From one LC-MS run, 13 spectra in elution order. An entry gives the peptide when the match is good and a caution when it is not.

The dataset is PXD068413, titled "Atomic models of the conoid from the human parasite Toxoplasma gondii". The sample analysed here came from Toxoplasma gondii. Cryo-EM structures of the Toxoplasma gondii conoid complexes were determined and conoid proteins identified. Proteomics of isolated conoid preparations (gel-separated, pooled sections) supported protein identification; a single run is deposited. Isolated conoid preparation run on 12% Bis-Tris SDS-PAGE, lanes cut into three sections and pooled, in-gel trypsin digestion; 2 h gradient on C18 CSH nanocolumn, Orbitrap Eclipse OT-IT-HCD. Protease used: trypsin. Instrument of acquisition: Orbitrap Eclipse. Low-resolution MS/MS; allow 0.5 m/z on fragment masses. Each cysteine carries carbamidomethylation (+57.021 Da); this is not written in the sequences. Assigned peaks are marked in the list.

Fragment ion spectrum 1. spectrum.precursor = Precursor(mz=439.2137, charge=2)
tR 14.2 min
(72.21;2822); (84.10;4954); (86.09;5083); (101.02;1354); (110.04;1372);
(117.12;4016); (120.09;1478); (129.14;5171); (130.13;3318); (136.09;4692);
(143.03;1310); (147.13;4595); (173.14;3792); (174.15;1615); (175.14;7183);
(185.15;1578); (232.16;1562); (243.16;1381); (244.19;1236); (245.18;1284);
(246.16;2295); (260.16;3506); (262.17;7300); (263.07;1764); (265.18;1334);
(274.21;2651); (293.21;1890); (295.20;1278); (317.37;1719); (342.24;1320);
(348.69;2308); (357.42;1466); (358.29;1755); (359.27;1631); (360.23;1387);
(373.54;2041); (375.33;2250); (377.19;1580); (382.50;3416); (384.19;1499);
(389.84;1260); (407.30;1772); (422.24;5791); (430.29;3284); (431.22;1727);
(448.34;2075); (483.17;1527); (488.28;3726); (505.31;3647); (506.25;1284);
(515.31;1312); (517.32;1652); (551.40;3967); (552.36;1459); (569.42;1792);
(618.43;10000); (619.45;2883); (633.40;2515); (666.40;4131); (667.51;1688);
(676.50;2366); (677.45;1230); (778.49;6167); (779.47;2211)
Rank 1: none found

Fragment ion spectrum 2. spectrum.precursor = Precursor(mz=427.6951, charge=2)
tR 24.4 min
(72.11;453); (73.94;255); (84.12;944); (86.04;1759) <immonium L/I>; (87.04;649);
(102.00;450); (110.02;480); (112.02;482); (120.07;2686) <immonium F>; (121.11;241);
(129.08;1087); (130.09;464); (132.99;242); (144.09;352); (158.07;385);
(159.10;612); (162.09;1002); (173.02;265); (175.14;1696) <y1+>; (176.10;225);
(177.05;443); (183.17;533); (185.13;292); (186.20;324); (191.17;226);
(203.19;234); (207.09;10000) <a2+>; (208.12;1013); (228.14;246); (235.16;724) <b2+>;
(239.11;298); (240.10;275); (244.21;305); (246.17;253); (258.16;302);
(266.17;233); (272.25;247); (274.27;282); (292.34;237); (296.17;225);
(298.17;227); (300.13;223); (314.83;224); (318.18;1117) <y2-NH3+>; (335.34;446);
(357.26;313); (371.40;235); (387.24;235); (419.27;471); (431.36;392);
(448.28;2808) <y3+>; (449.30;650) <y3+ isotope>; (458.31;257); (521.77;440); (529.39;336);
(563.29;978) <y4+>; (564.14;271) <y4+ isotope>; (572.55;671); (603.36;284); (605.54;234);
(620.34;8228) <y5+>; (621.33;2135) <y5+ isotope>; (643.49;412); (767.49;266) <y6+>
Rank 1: SFGDICR - 0.95
Molecular formula: C35H55N11O12S; Calculated mass: 853.3752 Da

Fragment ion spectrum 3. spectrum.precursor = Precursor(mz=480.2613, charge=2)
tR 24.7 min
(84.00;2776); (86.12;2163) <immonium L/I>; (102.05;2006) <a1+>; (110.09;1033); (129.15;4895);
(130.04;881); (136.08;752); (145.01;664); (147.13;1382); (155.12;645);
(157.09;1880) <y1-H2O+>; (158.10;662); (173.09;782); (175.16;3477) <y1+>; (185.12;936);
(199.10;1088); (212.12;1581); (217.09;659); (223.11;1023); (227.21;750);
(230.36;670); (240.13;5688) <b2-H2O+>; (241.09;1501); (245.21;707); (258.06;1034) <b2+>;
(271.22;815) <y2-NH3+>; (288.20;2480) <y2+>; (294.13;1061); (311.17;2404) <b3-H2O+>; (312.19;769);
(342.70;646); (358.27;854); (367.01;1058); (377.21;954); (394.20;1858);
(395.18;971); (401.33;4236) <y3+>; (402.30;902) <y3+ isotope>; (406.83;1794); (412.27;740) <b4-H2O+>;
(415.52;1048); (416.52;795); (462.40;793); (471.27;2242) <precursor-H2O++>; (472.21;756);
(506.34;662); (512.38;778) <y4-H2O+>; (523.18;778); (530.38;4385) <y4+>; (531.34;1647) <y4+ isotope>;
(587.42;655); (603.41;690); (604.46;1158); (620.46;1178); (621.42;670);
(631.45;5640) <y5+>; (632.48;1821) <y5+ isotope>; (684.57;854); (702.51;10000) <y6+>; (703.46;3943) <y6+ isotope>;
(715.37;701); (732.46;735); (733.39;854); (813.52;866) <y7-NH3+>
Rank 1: EQATEILR - 0.99
Molecular formula: C40H70N12O15; Calculated mass: 958.5084 Da

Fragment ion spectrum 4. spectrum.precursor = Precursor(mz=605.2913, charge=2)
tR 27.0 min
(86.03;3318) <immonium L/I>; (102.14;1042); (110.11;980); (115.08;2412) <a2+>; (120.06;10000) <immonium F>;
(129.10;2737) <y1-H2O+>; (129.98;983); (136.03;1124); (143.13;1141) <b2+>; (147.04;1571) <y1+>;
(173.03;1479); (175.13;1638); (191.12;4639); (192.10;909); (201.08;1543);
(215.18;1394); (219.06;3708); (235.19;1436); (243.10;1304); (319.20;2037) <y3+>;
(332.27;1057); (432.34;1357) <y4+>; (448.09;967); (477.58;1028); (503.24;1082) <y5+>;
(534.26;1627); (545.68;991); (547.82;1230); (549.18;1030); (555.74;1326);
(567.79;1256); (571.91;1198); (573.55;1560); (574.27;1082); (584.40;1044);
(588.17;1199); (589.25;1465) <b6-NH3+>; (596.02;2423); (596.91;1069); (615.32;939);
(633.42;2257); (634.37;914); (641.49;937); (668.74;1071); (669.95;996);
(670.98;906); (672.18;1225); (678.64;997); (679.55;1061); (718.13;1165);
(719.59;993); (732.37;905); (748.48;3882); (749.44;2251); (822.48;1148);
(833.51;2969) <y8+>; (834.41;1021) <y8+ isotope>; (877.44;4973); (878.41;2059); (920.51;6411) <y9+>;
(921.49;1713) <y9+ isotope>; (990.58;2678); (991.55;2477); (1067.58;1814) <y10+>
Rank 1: AAFSDNTAIGDK - 0.99
Molecular formula: C51H80N14O20; Calculated mass: 1208.5673 Da

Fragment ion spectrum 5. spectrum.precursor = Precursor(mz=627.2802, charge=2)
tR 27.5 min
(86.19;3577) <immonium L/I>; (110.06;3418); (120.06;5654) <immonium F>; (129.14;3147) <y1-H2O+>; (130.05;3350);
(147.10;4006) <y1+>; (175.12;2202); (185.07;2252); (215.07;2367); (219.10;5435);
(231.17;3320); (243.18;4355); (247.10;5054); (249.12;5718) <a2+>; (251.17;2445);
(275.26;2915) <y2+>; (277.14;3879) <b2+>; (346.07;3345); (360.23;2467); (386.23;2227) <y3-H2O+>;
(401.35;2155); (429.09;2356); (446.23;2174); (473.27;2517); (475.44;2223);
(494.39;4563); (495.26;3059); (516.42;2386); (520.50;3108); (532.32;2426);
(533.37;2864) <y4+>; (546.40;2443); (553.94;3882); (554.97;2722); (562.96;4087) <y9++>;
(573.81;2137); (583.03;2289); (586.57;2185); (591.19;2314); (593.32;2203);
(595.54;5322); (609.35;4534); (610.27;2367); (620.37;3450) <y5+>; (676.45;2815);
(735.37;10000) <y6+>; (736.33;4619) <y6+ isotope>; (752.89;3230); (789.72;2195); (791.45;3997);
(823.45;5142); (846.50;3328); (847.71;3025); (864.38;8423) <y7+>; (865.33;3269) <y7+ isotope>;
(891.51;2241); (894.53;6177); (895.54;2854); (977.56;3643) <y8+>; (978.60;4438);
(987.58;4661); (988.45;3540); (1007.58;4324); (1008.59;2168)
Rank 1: EFLEDSEEQK - 0.99
Molecular formula: C53H80N12O23; Calculated mass: 1252.5459 Da

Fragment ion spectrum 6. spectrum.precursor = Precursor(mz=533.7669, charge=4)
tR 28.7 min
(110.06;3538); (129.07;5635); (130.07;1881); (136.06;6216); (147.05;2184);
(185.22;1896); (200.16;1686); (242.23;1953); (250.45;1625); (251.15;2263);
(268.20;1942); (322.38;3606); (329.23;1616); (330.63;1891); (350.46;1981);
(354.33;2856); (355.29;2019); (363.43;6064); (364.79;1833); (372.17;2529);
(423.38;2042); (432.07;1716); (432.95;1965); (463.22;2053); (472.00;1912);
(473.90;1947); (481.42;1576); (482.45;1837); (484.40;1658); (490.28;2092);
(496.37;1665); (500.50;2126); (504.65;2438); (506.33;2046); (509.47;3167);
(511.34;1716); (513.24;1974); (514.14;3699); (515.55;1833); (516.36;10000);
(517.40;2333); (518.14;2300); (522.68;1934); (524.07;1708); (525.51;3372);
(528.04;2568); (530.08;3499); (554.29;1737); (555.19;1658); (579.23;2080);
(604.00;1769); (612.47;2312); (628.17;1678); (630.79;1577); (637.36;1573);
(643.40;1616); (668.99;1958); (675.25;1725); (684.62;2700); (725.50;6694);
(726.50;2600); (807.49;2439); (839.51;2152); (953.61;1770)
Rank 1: unknown

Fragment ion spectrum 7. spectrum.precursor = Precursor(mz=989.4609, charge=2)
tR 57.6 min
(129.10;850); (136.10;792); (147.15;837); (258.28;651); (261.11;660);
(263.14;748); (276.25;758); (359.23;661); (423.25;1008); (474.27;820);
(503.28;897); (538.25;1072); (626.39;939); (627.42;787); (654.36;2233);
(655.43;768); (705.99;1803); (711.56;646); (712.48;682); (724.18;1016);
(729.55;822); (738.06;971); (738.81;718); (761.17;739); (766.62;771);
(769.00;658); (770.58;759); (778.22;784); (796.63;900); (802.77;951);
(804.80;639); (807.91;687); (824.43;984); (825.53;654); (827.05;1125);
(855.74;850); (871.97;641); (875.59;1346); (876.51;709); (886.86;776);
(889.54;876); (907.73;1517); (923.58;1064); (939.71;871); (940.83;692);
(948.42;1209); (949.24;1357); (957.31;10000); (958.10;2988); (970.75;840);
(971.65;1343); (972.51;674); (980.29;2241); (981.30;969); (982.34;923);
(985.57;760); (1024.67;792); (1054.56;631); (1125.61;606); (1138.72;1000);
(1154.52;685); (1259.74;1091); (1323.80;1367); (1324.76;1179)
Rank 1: no reliable match

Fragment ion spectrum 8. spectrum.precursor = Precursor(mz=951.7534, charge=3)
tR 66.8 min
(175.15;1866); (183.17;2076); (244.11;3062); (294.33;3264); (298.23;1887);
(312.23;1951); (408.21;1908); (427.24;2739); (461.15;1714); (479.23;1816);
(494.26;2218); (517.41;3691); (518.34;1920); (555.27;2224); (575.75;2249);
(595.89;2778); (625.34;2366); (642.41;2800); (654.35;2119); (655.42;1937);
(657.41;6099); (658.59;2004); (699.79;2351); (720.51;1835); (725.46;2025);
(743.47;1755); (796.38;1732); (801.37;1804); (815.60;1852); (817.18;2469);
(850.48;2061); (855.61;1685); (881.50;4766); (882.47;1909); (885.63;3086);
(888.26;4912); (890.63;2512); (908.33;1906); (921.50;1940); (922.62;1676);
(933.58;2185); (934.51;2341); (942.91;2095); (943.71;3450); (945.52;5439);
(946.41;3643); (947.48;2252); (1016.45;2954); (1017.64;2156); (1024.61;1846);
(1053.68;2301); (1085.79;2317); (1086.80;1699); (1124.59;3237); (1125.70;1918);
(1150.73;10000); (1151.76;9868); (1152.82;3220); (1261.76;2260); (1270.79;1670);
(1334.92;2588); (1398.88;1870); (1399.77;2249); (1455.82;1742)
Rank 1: unidentified

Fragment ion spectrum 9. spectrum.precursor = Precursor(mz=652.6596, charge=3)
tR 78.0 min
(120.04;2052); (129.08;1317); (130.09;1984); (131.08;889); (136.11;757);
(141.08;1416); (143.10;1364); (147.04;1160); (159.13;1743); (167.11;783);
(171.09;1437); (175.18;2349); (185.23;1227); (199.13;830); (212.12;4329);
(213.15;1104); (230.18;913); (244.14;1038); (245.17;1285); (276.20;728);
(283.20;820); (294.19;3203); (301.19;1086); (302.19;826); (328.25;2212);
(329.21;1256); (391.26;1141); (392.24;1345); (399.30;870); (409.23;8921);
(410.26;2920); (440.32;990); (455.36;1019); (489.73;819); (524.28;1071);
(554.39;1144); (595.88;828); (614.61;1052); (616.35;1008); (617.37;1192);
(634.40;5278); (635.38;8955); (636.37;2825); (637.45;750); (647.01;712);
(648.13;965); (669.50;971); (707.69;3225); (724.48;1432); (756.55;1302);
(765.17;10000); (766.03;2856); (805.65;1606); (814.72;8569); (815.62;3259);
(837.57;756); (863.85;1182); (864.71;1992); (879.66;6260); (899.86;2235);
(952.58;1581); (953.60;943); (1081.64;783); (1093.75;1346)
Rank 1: none found

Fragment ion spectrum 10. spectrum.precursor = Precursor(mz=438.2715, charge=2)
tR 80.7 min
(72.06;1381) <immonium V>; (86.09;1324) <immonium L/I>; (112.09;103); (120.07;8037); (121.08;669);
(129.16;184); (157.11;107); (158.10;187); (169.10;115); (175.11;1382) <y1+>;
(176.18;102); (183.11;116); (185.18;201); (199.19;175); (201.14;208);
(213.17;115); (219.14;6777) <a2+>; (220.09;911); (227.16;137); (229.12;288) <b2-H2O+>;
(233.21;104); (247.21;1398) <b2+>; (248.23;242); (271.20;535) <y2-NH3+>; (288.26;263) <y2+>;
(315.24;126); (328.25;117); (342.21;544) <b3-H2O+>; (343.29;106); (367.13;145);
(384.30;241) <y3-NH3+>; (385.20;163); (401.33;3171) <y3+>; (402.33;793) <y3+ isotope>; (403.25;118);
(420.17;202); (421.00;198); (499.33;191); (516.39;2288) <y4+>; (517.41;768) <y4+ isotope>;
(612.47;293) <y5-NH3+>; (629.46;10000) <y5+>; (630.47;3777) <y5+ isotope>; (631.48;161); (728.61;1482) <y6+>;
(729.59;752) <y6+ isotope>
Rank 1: FVLDLLR - 0.50; or FVIDLLR - 0.50
I/L variants: identical fragment masses.

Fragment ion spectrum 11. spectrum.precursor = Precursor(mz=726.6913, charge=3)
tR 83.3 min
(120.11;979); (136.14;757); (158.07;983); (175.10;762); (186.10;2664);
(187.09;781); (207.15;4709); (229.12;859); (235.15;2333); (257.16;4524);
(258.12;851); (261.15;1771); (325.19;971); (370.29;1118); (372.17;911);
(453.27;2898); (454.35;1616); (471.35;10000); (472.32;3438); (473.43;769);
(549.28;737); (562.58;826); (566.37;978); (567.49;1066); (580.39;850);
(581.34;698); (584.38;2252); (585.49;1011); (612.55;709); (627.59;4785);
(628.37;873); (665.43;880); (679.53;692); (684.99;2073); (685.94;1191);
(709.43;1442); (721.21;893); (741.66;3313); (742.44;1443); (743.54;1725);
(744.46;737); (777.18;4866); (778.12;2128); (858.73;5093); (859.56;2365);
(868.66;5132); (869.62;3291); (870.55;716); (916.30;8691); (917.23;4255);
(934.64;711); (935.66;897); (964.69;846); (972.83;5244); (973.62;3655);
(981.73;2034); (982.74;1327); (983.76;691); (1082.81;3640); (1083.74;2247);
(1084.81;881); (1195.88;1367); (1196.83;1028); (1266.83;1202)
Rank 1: no peptide assigned

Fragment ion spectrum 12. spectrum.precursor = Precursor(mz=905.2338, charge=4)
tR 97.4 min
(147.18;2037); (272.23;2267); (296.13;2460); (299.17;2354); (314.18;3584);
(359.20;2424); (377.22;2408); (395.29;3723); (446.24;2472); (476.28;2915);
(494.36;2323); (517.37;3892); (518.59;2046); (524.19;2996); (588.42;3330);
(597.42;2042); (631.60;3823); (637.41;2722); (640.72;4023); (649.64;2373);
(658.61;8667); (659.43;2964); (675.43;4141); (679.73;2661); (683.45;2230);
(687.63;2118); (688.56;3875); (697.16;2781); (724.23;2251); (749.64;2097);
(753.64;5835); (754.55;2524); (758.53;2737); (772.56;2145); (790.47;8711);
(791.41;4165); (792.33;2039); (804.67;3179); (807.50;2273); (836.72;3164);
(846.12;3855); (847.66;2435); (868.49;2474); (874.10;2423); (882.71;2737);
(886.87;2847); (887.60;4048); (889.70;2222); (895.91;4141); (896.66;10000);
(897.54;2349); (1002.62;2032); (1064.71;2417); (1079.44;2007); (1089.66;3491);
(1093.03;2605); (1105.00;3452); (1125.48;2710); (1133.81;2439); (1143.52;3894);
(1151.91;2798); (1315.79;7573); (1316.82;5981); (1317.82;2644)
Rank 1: unassigned

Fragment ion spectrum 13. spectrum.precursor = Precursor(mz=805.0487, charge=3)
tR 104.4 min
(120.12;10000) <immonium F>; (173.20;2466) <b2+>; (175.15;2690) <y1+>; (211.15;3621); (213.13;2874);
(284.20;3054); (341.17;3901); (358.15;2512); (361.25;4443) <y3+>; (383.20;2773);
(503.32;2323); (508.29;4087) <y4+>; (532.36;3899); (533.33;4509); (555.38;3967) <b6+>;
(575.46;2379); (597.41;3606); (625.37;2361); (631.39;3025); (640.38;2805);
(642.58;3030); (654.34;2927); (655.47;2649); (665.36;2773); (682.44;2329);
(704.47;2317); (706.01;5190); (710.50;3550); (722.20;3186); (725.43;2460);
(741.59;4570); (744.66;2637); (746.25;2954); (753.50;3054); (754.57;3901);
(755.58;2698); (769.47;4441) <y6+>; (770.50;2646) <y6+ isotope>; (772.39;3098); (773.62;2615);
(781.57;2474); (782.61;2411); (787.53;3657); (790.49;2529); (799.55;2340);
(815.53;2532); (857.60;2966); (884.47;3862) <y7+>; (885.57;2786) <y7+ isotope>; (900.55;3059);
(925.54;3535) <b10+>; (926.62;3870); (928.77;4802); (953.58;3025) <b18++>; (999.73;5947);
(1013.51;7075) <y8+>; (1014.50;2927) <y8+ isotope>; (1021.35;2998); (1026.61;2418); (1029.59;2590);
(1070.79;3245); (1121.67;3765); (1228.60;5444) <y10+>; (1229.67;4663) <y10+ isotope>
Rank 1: ATPDAVIEGAFLSQEDNFFGER - 0.99
Molecular formula: C107H157N27O37; Calculated mass: 2412.1234 Da